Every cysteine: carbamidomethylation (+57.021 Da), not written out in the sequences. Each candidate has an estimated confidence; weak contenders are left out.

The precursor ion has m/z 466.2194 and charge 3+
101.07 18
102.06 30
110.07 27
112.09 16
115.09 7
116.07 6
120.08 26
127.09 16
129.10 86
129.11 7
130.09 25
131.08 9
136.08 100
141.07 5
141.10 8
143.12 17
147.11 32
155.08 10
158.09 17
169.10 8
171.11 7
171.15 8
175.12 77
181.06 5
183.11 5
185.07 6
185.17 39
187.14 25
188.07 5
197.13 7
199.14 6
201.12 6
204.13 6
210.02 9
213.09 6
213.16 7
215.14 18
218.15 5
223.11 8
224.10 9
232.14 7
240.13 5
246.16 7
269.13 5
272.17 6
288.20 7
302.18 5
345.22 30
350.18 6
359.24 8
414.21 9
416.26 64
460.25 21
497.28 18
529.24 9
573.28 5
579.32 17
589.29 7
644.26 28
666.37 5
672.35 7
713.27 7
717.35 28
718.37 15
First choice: ARADDDSSYGLAR
Conf.: almost certain, 99%
Modifications: none | Monoisotopic mass: 1395.6379 Da | Precursor mass error: -1.1 ppm | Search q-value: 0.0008 | Protein: Uncharacterized protein (PHATRDRAFT_32071, B7FQ47) | Protein's organism: Phaeodactylum tricornutum | Neutral mass: 1395.636 Da | Stretches of unproven order: A1-D4
Assignments: 136.08 (Imm-Y) | 175.12 (y1) | 416.26 (y4) | 644.26 (b6) | 579.32 (y5) | 158.09 (y1-NH3) | 112.09 (Imm-R-NH3) | 414.21 (b4) | 529.24 (b5) | 359.24 (y3) | 246.16 (y2) | 129.11 (Imm-R)

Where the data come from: The sample is from Phaeodactylum tricornutum. The sample: strain: Pt1 CCMP2561; material: cells; time: 7 days. The digest was prepared with trypsin. Mass spectrometer Q Exactive HF, fragmentation HCD.